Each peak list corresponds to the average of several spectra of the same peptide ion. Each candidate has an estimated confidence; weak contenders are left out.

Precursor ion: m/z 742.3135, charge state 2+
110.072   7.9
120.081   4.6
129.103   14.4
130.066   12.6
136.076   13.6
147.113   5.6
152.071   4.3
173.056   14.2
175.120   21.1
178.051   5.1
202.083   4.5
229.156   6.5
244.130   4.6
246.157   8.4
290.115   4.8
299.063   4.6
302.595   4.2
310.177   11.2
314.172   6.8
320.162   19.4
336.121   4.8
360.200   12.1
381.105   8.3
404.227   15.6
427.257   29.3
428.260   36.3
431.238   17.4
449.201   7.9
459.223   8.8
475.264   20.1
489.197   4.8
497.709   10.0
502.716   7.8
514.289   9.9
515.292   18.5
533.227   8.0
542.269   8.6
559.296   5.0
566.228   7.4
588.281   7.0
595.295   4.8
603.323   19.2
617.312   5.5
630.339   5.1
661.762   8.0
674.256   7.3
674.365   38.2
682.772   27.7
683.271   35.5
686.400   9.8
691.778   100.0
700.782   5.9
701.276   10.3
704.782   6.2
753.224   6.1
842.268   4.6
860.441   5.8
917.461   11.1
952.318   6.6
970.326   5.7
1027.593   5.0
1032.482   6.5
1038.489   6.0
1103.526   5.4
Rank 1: DGY(no2)ADGWAQAGTAR, probability 99%
Molecular formula: C61H86N20O24
Explained intensity: 24%
From protein: Large ribosomal subunit protein uL6 (rplF, P0AG55)
Order taken from the database: D1-G2, G11-T12
Peak annotations: 175.120 y1, 246.157 y2, 404.227 y4, 475.264 y5, 603.323 y6, 674.365 y7, 860.441 y8, 917.461 y9, 1032.482 y10, 1103.526 y11, 173.056 b2, 381.105 b3, 136.076 imm. Y

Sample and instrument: Taxonomy: Escherichia coli. Peptide fragmentation: HCD.